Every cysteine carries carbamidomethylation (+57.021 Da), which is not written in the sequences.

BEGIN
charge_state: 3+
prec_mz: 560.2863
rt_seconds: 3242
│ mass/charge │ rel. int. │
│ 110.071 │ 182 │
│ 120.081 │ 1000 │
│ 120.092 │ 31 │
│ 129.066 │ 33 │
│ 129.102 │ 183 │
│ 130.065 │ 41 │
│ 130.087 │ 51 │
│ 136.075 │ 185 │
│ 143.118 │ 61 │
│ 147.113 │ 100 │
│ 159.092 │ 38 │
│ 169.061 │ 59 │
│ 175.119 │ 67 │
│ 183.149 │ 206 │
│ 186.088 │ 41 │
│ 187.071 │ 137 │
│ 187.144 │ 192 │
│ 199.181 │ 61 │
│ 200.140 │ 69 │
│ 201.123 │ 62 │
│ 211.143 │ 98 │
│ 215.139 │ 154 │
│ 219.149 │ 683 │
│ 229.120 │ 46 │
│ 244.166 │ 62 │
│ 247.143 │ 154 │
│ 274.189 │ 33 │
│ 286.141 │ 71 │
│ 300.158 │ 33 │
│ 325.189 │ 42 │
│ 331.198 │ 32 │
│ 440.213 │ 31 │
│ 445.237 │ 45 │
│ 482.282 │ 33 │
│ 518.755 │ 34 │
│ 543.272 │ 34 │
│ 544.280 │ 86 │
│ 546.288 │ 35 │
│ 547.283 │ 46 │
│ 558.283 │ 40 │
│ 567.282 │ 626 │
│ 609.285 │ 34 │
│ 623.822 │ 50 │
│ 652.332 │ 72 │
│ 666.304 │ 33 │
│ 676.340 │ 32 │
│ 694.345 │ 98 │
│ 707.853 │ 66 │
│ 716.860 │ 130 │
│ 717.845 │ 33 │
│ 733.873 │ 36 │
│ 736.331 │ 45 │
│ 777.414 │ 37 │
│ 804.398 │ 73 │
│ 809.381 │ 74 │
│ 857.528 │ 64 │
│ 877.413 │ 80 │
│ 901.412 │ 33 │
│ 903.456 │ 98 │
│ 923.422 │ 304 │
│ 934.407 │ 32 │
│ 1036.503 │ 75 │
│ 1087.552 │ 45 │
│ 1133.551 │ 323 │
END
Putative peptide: FVEGLPINDFS[Formyl]REK, probability 80%
Neutral mass: 1677.837 Da
Fragment assignments: F immonium (120.081), a2 (219.149), y9++ (567.282), y9 (1133.551), y7 (923.422), internal LP-CO (183.149), y1-H2O (129.102), b2 (247.143), internal EG (187.071), y12++ (716.860), y1 (147.113), internal LP (211.143), y5 (694.345), y8 (1036.503), y6 (809.381), y11++ (652.332), internal VEG (286.141), y12-H2O++ (707.853), internal VE-CO (201.123), internal EG-H2O (169.061), y1-NH3 (130.087), y10++ (623.822), internal VE (229.120), y4 (547.283), y9-H2O++ (558.283), b5 (546.288), y8++ (518.755), y5-H2O (676.340), internal PIND (440.213)

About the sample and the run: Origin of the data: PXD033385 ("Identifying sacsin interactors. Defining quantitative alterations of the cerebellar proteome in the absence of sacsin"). The study covers Homo sapiens and Mus musculus. Digestion was done with trypsin. Fragmented using HCD.